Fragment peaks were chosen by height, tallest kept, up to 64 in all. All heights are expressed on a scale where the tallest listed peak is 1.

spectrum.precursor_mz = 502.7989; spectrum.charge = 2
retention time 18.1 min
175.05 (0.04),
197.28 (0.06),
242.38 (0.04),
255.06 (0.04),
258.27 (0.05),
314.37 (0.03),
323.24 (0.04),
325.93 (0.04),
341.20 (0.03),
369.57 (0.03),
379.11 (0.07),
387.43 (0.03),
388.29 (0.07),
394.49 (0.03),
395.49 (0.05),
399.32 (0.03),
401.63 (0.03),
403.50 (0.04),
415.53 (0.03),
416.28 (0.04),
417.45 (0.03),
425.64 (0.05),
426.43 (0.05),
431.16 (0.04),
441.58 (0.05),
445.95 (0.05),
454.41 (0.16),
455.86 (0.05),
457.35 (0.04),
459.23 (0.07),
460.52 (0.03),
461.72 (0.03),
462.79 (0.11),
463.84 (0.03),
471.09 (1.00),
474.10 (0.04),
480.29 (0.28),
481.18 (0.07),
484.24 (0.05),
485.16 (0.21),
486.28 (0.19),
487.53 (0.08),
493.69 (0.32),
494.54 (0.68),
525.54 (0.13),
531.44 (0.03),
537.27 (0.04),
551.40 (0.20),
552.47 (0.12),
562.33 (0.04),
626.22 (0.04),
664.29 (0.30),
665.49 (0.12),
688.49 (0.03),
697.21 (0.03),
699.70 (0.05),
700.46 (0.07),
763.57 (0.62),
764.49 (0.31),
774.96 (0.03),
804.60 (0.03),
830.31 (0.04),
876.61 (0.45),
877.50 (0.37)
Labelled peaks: 379.11: y3 +GM[Oxidation]R | 480.29: y4 +T | 551.40: y5 +A | 664.29: y6 +L | 763.57: y7 +V | 876.61: y8 +I | 242.38: b2 +KI | 341.20: b3 +V | 454.41: b4 +L | 525.54: b5 +A | 323.24: b3-H2O | 493.69: precursor-H2O++ | 481.18: y4 isotope | 764.49: y7 isotope
Best match: KIVLATGM[Oxidation]R (very high)
Modified residues: oxidation on M8
Explained intensity: 40%
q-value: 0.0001
Order not shown by the fragments: G7-R9

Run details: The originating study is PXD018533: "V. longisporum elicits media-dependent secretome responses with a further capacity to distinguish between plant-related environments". Sample from Verticillium longisporum. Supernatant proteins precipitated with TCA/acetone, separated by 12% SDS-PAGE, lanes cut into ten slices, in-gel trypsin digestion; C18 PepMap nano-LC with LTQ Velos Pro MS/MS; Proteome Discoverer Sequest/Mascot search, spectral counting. Recorded for this sample: strain: Vl43; material: culture supernatant (exoproteome); medium: simulated xylem medium; time: 4 days in test medium after 4 days pre-culture. Protease: trypsin. The instrument in this experiment was LTQ Orbitrap Velos; ions were fragmented by CID. Fragment m/z values are accurate only to about 0.5.